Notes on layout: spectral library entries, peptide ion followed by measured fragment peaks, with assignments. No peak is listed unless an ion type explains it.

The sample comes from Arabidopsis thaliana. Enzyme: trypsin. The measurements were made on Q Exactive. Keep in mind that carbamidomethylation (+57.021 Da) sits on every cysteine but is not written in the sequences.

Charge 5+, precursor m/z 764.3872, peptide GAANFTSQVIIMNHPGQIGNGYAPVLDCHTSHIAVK
-----
* peak 461.215 / 6 <b5>
* peak 492.930 / 17 <y13+++>
* peak 526.769 / 7 <y9++>
* peak 545.243 / 6 <b6-NH3>
* peak 562.270 / 4 <b6>
* peak 584.280 / 5 <y10++>
* peak 640.828 / 20 <y11++>
* peak 649.301 / 3 <b7>
* peak 654.396 / 4 <y6>
* peak 690.362 / 10 <y12++>
* peak 738.891 / 100 <y13++>
* peak 746.385 / 5 <y21+++>
* peak 755.453 / 8 <y7>
* peak 760.340 / 6 <b8-NH3>
* peak 774.409 / 47 <y14++>
* peak 777.357 / 11 <b8>
* peak 824.407 / 4 <y23+++>
* peak 846.926 / 4 <y15-H2O++>
* peak 855.935 / 9 <y15++>
* peak 858.407 / 10 <b9-H2O>
* peak 859.399 / 5 <b9-NH3>
* peak 862.430 / 5 <y24+++>
* peak 876.424 / 19 <b9>
* peak 884.449 / 15 <y16++>
* peak 906.097 / 19 <y25+++>
* peak 931.466 / 3 <b18-H2O++>
* peak 941.469 / 7 <y17++>
* peak 943.804 / 38 <y26+++>
* peak 961.456 / 6 <y18-NH3++>
* peak 969.984 / 12 <y18++>
* peak 972.487 / 4 <b10-NH3>
* peak 981.499 / 23 <y27+++>
* peak 989.512 / 11 <b10>
* peak 1014.525 / 9 <y28+++>
* peak 1017.490 / 3 <b20-NH3++>
* peak 1052.533 / 14 <y9>
* peak 1054.518 / 5 <b21++>
* peak 1102.590 / 4 <b11>
* peak 1159.065 / 7 <y22-NH3++>
* peak 1167.571 / 33 <y10>
* peak 1233.632 / 7 <b12>
* peak 1280.647 / 23 <y11>
* peak 1379.714 / 8 <y12>
* peak 1466.729 / 10 <b14-H2O>
* peak 1476.768 / 42 <y13>
* peak 1547.796 / 16 <y14>
-----
Confidence: very high

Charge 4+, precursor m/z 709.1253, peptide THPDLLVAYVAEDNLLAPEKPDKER
-----
* peak 432.260 / 15 <y3>
* peak 499.768 / 16 <y8++>
* peak 564.272 / 13 <b5>
* peak 644.338 / 18 <y5>
* peak 677.365 / 33 <b6>
* peak 772.434 / 17 <y6>
* peak 776.433 / 27 <b7>
* peak 827.423 / 12 <y14++>
* peak 847.473 / 47 <b8>
* peak 862.949 / 34 <y15++>
* peak 998.529 / 100 <y8>
* peak 1010.532 / 26 <b9>
* peak 1069.566 / 58 <y9>
* peak 1182.647 / 33 <y10>
-----
Confidence: very high

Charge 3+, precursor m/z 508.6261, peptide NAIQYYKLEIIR
-----
* peak 530.336 / 34 <y4>
* peak 549.318 / 30 <y8++>
* peak 604.839 / 100 <y9-NH3++>
* peak 613.352 / 26 <y9++>
* peak 643.418 / 63 <y5>
* peak 669.891 / 25 <y10++>
* peak 771.513 / 50 <y6>
* peak 934.576 / 71 <y7>
* peak 1097.636 / 75 <y8>
-----
Confidence: very high